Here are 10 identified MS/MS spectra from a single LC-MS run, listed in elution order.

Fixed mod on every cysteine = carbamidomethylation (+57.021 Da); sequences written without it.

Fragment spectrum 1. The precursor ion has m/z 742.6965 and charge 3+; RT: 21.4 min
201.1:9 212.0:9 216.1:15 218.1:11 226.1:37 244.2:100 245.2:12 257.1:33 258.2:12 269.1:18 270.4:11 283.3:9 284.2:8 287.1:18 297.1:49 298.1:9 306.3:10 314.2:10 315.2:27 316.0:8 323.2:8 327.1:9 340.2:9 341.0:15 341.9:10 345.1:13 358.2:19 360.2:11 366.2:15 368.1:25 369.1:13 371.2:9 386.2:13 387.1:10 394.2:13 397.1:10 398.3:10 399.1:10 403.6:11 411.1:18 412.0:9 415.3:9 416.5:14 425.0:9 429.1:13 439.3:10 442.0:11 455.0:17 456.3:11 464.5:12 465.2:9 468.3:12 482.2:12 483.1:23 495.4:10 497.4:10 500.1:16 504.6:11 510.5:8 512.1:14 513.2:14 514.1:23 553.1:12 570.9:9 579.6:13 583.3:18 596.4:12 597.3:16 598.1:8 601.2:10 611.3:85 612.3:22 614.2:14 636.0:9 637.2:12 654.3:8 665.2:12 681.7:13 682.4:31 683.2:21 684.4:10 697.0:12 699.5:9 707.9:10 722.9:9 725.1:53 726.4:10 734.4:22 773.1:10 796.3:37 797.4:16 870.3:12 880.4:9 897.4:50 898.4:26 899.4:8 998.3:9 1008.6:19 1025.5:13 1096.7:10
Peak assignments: 244.2: y2 +PK, 315.2: y3 +A, 386.2: y4 +A, 514.1: y5 +Q, 611.3: y6 +P, 682.4: y7 +A, 796.3: y8 +N, 897.4: y9 +T, 1025.5: y10 +Q, 1096.7: y11 +A, 257.1: b3 +GQA, 358.2: b4 +T, 429.1: b5 +A, 614.2: b7 +AN, 601.2: b13(2+), 226.1: y2-H2O, 297.1: y3-H2O, 482.2: b6-H2O, 612.3: y6 iso1, 797.4: y8 iso1, 898.4: y9 iso1
Interpretation: GQATAANTATENAQTNAPQAAPK, probability 0.99
Modifications: none | Calculated monoisotopic mass: 2225.0673 Da | Neutral mass: 2225.068 Da | Residues whose order the peaks leave open: G1-A3, A6-N7, T8-N12, P22-K23

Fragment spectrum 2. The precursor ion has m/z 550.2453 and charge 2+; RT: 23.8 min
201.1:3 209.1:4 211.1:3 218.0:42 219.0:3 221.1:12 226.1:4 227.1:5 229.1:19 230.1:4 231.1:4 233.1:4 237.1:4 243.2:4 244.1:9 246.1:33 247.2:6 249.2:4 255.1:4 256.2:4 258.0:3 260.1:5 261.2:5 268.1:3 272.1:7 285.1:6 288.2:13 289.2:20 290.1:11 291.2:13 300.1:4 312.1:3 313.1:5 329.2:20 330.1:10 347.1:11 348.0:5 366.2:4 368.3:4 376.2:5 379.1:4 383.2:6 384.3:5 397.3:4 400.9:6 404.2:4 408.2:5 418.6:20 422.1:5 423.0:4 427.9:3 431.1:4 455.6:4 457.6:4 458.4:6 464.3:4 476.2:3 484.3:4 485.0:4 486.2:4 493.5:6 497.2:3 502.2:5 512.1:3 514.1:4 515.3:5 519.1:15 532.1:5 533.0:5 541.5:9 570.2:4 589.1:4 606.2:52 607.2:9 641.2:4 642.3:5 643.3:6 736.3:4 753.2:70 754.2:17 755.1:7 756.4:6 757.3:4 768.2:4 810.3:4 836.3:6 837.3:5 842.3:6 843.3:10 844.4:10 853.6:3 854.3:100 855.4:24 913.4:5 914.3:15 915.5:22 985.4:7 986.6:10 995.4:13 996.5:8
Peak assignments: 289.2: y2 +NR, 519.1: y4 +TE, 606.2: y5 +S, 753.2: y6 +F, 854.3: y7 +T, 985.4: y8 +M, 246.1: b2 +NM, 347.1: b3 +T, 272.1: y2-NH3, 736.3: y6-NH3, 229.1: b2-NH3, 329.2: b3-H2O, 476.2: b4-H2O, 218.0: a2, 541.5: prec-H2O(2+), 607.2: y5 iso1, 754.2: y6 iso1, 855.4: y7 iso1
Interpretation: NMTFSTENR, probability 0.99
Modifications: none | Calculated monoisotopic mass: 1098.4764 Da | Neutral mass: 1098.476 Da | Residues whose order the peaks leave open: T6-E7, N8-R9

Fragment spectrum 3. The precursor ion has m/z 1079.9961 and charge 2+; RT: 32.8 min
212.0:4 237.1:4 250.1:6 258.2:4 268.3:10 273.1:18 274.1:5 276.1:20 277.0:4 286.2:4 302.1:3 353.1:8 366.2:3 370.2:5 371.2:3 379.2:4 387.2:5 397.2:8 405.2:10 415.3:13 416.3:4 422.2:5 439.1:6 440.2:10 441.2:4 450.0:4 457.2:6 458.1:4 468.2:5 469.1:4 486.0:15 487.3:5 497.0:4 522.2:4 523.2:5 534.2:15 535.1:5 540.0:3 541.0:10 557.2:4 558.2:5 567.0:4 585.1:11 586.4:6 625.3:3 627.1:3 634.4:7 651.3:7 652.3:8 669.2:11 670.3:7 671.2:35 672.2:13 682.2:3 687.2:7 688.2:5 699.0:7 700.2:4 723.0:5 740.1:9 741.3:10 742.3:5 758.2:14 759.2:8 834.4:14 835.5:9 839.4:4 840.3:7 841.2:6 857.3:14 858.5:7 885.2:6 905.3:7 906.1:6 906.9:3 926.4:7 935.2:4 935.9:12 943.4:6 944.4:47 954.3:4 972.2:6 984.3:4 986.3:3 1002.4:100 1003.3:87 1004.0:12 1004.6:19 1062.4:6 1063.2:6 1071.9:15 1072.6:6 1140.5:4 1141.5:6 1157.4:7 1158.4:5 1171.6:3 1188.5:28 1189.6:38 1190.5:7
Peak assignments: 276.1: y2 +TR, 405.2: y3 +E, 534.2: y4 +E, 671.2: y5 +H, 834.4: y6 +Y, 1002.4: y8 +PA, 1188.5: y9 +W, 944.4: y16(2+), 273.1: b3 +TGN, 370.2: b4 +P, 457.2: b5 +S, 558.2: b6 +T, 687.2: b7 +E, 758.2: b8 +A, 857.3: b9 +V, 1157.4: b11 +NW, 258.2: y2-H2O, 387.2: y3-H2O, 353.1: b4-NH3, 439.1: b5-H2O, 440.2: b5-NH3, 669.2: b7-H2O, 741.3: b8-NH3, 839.4: b9-H2O, 840.3: b9-NH3, 1140.5: b11-NH3, 943.4: a10, 441.2: b5-NH3 iso1, 535.1: y4 iso1, 672.2: y5 iso1, 742.3: b8-NH3 iso1, 759.2: b8 iso1, 835.5: y6 iso1, 1158.4: b11 iso1
Interpretation: TGNPSTEAVNWPAYHEETR, probability 0.99
Modifications: none | Calculated monoisotopic mass: 2157.9716 Da | Neutral mass: 2157.978 Da | Residues whose order the peaks leave open: T1-N3, P12-A13, T18-R19

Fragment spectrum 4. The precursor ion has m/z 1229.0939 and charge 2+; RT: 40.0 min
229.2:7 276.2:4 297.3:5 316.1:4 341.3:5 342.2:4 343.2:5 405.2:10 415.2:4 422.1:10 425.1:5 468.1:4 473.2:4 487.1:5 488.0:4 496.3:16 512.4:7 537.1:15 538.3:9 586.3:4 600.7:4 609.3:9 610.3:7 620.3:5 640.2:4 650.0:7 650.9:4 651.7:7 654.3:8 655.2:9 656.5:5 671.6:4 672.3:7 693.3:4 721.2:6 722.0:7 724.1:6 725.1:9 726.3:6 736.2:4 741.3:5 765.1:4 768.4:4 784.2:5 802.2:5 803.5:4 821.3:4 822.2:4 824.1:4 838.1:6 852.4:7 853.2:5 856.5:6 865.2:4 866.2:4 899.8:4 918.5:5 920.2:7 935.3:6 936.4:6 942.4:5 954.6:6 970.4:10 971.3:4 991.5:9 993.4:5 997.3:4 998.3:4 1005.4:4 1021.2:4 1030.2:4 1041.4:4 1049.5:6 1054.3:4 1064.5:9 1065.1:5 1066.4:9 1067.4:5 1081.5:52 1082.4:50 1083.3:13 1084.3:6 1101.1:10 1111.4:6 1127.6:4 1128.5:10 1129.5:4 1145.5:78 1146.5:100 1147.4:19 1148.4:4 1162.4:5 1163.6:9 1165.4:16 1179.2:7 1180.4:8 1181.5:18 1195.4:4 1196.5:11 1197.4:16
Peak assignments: 422.1: y3 +QM(+15.99)K, 537.1: y4 +D, 721.2: y6 +AI, 991.5: y9 +AAQ, 1145.5: y11 +PG, 672.3: b7, 405.2: y3-NH3, 1128.5: y11-NH3, 654.3: b7-H2O, 655.2: b7-NH3, 741.3: b8-H2O, 970.4: b10-NH3, 1196.5: b12-NH3, 473.2: a5, 971.3: b10-NH3 iso1, 1129.5: y11-NH3 iso1
Interpretation: ANNNSGNSNNLLVPGAAQAIDQM(+15.99)K, probability 0.90
Modifications: oxidation on M23 | Calculated monoisotopic mass: 2456.1714 Da | Neutral mass: 2456.173 Da | Residues whose order the peaks leave open: A1-N7, S8-V13, P14-G15, A16-Q18, A19-I20, Q22-K24

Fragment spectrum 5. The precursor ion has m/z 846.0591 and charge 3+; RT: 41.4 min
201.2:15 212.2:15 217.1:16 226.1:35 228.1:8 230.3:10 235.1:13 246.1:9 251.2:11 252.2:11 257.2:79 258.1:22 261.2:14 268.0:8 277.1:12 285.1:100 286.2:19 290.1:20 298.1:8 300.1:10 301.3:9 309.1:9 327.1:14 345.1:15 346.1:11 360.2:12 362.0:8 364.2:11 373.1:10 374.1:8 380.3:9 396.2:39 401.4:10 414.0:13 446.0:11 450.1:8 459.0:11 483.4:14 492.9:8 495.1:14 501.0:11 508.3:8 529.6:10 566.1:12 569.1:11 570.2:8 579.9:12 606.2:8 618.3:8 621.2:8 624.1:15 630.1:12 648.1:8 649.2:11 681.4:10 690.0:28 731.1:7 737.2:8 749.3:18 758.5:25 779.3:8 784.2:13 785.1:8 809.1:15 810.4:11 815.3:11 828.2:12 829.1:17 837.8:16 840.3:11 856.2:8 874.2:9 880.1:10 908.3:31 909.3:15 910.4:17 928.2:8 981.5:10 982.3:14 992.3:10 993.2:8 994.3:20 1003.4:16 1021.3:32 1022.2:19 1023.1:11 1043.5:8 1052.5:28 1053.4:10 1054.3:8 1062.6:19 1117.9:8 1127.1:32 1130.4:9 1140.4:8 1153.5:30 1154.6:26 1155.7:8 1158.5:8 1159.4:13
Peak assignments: 290.1: y2 +DR, 910.4: y7, 981.5: y8 +A, 1052.5: y9 +A, 1153.5: y10 +T, 690.0: y12(2+) +PQ, 758.5: y13(2+) +H, 285.1: b2 +HF, 251.2: b4(2+) +ES, 779.3: b6 +FM, 908.3: b7 +E, 1021.3: b8 +I, 1158.5: b9 +H, 579.9: b9(2+), 396.2: b3-H2O, 1140.4: b9-H2O, 257.2: a2, 1003.4: b8-H2O or b17(2+), 840.3: prec-H2O(3+), 909.3: b7 iso1, 1022.2: b8 iso1, 1053.4: y9 iso1, 1154.6: y10 iso1
Interpretation: HFESFMEIHPQTAATYNIEDR, probability 0.99
Modifications: none | Calculated monoisotopic mass: 2535.1489 Da | Neutral mass: 2535.155 Da | Residues whose order the peaks leave open: H1-F2, E3-S4, F5-M6, P10-Q11, T15-E19, D20-R21

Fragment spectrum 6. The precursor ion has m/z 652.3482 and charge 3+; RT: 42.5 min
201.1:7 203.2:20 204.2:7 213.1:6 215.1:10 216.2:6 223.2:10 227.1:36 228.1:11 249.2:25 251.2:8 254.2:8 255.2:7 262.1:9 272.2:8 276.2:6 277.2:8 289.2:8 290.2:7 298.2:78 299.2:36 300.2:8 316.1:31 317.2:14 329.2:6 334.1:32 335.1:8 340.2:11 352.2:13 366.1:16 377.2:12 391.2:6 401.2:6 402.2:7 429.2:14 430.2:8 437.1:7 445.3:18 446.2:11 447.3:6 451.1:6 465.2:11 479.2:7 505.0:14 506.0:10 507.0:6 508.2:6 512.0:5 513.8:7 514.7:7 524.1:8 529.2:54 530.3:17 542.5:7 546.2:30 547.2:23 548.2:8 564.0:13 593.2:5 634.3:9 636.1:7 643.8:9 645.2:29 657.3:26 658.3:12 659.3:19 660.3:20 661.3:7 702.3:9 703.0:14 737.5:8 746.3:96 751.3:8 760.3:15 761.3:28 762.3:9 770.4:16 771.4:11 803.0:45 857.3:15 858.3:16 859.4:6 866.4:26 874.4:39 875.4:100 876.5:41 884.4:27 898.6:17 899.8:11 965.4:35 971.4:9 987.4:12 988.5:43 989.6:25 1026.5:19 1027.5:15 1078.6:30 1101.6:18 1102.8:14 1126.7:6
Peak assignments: 657.3: y6, 329.2: y6(2+), 770.4: y7 +I, 898.6: y8 +Q, 1026.5: y9 +Q, 513.8: y9(2+), 645.2: y11(2+) +YV, 702.3: y12(2+) +D, 746.3: y13(2+) +S, 352.2: b3 +TSY, 593.2: b10(2+), 334.1: b3-H2O or b6(2+), 465.2: b4 or b8(2+), 529.2: y5 or b9(2+), 658.3: y6 iso1, 899.8: y8 iso1, 1027.5: y9 iso1
Interpretation: TSYLSDYVQQIKPSGIR, probability 0.99
Modifications: none | Calculated monoisotopic mass: 1954.0160 Da | Neutral mass: 1954.023 Da | Residues whose order the peaks leave open: T1-Y3, Y7-V8, K12-R17

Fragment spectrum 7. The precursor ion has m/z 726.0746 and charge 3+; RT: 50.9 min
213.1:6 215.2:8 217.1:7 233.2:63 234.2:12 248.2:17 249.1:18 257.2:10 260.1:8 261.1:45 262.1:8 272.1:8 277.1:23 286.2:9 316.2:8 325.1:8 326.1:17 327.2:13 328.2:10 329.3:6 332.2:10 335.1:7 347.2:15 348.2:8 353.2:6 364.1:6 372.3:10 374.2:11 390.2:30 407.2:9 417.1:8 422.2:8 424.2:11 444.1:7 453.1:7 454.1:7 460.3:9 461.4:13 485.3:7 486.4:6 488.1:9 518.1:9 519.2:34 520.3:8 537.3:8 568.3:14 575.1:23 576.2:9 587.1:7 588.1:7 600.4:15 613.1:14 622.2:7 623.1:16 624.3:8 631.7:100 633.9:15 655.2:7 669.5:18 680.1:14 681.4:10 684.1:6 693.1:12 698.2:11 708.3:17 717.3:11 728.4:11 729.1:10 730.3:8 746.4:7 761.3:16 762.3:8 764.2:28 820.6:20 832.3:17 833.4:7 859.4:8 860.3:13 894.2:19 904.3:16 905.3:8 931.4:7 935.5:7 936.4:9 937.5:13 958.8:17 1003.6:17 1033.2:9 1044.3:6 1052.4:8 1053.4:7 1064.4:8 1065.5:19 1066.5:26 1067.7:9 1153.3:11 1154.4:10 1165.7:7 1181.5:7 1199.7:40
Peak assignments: 335.1: y3 +TSK, 422.2: y4 +S, 519.2: y5 +P, 746.4: y7 +NL, 904.3: y9 +GT, 1003.6: y10 +V, 1199.7: y12 +PV, 600.4: y12(2+), 693.1: y14(2+) +GK, 894.2: y18(2+), 958.8: y19(2+) +E, 261.1: b2 +LF, 390.2: b3 +E, 537.3: b4 +F, 217.1: y2-NH3, 233.2: a2, 728.4: y15(2+) or y7-H2O, 820.6: y17(2+) or b16-H2O(2+), 520.3: y5 iso1, 905.3: y9 iso1
Interpretation: LFEFLAAGKPVVGTNLPSTSK, probability 0.99
Modifications: none | Calculated monoisotopic mass: 2175.1940 Da | Neutral mass: 2175.202 Da | Residues whose order the peaks leave open: L1-F2, L5-A7, G8-K9, P10-V11, G13-T14, N15-L16, T19-K21

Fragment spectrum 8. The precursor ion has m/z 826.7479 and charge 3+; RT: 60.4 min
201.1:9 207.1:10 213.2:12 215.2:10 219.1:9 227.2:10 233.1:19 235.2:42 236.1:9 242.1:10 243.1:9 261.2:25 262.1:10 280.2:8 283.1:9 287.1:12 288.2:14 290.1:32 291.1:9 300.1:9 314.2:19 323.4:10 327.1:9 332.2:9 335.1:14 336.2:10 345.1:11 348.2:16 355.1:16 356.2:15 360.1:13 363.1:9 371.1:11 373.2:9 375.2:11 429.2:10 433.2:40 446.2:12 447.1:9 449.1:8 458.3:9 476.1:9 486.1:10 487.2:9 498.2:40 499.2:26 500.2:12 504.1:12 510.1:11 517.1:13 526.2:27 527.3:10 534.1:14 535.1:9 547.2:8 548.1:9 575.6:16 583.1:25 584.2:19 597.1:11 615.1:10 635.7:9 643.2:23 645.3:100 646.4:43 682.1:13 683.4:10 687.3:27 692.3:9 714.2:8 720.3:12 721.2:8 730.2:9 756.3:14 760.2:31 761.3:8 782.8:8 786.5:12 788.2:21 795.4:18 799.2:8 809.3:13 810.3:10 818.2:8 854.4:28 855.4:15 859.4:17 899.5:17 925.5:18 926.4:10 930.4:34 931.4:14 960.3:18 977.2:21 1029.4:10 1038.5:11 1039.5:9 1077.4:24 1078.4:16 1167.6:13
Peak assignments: 332.2: y3 +GKK, 433.2: y4 +T, 548.1: y5 +D, 645.3: y6 +P, 760.2: y7 +D, 859.4: y8 +V, 930.4: y9 +A, 1077.4: y10 +F, 977.2: y17(2+), 363.1: b4, 526.2: b5 +Y, 583.1: b6 +G, 682.1: b7 +V, 1029.4: b10 +PHI, 345.1: b4-H2O, 527.3: b5 iso1, 646.4: y6 iso1, 761.3: y7 iso1, 931.4: y9 iso1, 1078.4: y10 iso1
Interpretation: (-17.03)-QPGPYGVPHIWWFAVDPDTGKK, probability 0.99
Modifications: cyclisation to pyroglutamate on the N-terminus | Calculated monoisotopic mass: 2477.2168 Da | Neutral mass: 2477.222 Da | Residues whose order the peaks leave open: Q1-P4, P8-I10, G20-K22

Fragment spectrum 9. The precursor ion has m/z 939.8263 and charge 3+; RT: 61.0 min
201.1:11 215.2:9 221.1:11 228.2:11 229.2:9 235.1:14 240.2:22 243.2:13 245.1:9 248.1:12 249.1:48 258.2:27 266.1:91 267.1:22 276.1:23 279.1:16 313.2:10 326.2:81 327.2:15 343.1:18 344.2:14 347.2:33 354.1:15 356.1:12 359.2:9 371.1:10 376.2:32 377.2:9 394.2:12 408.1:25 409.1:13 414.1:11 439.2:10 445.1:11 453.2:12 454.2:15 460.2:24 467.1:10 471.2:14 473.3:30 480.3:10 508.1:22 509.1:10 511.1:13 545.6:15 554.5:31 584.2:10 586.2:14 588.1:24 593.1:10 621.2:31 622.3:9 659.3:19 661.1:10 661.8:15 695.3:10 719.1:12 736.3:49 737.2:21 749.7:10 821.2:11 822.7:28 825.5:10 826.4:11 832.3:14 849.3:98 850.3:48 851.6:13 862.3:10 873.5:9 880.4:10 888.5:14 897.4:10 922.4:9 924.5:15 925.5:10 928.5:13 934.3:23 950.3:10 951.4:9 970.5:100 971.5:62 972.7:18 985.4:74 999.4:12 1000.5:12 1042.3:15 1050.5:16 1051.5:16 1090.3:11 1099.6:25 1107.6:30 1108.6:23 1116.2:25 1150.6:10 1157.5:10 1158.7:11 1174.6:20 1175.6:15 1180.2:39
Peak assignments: 276.1: y2 +EK, 347.2: y3 +A, 460.2: y4 +L, 659.3: y6 +AQ, 873.5: y8 +TI, 970.5: y9 +P, 1107.6: y10 +H, 554.5: y10(2+), 985.4: y17(2+), 266.1: b2 +HQ, 394.2: b3 +Q, 508.1: b4 +N, 621.2: b5 +I, 736.3: b6 +D, 849.3: b7 +I, 1174.6: b10 +PID, 924.5: b15(2+), 1157.5: b10-NH3, 509.1: b4 iso1, 622.3: b5 iso1, 737.2: b6 iso1, 850.3: b7 iso1, 971.5: y9 iso1, 1108.6: y10 iso1, 1175.6: b10 iso1
Interpretation: HQQNIDIPIDFLFEHPTIAQLAEK, probability 0.99
Modifications: none | Calculated monoisotopic mass: 2816.4497 Da | Neutral mass: 2816.457 Da | Residues whose order the peaks leave open: H1-Q2, P8-D10, F11-E14, T17-I18, A19-Q20, E23-K24

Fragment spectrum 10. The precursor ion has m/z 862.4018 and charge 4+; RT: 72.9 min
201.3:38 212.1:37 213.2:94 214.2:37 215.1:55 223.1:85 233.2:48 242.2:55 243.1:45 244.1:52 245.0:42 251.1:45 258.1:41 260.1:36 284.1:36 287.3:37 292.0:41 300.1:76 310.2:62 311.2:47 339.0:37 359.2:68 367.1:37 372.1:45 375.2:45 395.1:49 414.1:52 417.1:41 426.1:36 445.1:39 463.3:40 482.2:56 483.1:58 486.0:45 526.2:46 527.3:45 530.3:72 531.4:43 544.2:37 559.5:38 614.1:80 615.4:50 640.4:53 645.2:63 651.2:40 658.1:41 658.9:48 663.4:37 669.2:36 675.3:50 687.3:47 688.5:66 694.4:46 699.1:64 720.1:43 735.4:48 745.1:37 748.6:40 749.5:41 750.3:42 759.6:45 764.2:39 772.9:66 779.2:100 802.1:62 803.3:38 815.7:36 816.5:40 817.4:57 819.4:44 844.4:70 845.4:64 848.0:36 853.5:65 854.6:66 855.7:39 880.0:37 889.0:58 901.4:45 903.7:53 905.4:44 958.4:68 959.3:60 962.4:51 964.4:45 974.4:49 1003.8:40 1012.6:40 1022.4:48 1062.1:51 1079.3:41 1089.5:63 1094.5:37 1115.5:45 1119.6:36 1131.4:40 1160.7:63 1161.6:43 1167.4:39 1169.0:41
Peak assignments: 375.2: y3 +EAR, 687.3: y6 +QAL, 901.4: y8 +VD, 958.4: y9 +G, 1089.5: y10 +M, 1160.7: y11 +A, 483.1: b4, 1161.6: y11 iso1
Interpretation: YGFDAETCAVLTSIDEQSADIAMGVDQALEAR, probability 0.90
Modifications: only the fixed ones | Calculated monoisotopic mass: 3445.5654 Da | Neutral mass: 3445.578 Da | Residues whose order the peaks leave open: Y1-D4, A5-I21, V25-D26, Q27-L29, E30-R32

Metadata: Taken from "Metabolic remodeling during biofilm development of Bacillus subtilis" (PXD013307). The analysed material came from Bacillus subtilis subsp. subtilis NCIB 3610 = ATCC 6051 = DSM 10. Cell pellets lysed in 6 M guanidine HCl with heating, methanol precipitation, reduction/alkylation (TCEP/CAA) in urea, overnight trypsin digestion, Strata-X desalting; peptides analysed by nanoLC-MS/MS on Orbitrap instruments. Experimental condition: strain: NCIB 3610; material: pellicle biofilm cells; time: 32 h. Digestion was done with trypsin. Fragmentation mode: HCD. Fragment m/z values are accurate only to about 0.5.